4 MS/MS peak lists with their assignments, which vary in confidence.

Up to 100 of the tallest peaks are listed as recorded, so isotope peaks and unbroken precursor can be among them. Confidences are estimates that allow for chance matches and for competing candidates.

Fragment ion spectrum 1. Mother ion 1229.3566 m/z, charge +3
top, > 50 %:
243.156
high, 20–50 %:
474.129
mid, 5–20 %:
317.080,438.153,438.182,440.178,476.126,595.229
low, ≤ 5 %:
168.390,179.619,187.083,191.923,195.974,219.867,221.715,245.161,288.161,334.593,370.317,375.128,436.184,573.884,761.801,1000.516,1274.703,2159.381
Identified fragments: y5²⁺ at 243.156
Matches: {"AAAGPEGAPGARAPLAVVC[+71.0371]LVNLFLTGRLSSAVPALGK": "60%"}

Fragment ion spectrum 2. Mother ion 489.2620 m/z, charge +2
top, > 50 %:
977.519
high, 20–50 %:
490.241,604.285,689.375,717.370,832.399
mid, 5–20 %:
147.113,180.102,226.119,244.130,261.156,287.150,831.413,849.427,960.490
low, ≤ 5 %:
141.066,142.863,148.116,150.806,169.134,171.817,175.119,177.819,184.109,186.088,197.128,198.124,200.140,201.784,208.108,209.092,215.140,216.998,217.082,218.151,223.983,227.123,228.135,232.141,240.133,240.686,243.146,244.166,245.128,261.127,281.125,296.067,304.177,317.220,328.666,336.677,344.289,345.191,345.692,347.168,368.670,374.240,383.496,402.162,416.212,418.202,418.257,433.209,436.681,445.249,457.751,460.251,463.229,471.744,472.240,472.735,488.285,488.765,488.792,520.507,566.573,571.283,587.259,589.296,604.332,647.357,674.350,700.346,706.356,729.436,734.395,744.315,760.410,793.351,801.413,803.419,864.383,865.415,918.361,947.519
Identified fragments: y1 at 147.113, y2 at 261.156, y3 at 374.240, y6 at 674.350, b2 at 304.177, b5 at 604.285, b6 at 717.370, b7 at 831.413, b7²⁺ at 416.212, y2-H2O at 243.146, y2-NH3 at 244.130, b2-NH3 at 287.150, b5-NH3 at 587.259, b6-NH3 at 700.346, a6 at 689.375, a7 at 803.419, precursor at 977.519, y1 isotope at 148.116
Matches: {"FRADNLNK": "98%"}

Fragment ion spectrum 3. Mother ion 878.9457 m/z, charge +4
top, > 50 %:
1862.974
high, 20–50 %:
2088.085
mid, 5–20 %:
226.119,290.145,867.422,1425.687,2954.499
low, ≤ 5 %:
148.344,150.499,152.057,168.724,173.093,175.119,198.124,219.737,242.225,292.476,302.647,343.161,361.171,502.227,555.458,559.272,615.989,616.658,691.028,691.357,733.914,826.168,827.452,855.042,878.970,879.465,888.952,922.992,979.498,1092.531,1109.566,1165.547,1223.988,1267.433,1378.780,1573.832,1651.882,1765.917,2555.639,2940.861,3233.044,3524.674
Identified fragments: y1 at 175.119, y2 at 290.145, y4 at 502.227, y12 at 1378.780, y15 at 1651.882, y16 at 1765.917, y17 at 1862.974, y19 at 2088.085, y28 at 2954.499, b2 at 173.093, b4 at 361.171, b6 at 559.272, b15 at 1425.687, y17-H2O²⁺ at 922.992, b4-H2O at 343.161, b13-H2O at 1165.547, internal PQ-CO at 198.124, internal PQ at 226.119
Matches: {"TASTPTPPQTGGSLEPQPNGESPQVAVIIRPDDR": "90%"}

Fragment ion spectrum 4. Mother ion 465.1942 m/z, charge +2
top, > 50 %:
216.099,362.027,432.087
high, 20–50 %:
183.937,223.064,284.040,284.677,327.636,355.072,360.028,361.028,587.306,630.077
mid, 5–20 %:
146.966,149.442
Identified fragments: b2 at 216.099
Matches: {"SQTSM(+15.99)GM(+15.99)R": "60%"}

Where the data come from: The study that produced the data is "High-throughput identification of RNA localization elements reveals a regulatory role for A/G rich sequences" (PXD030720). The analysed material came from Mus musculus. Proteolysis was carried out with trypsin. For these measurements the instrument was Q Exactive HF. Peaks come from MaxQuant's processed lists, in which most multiply charged fragments are given as 1+.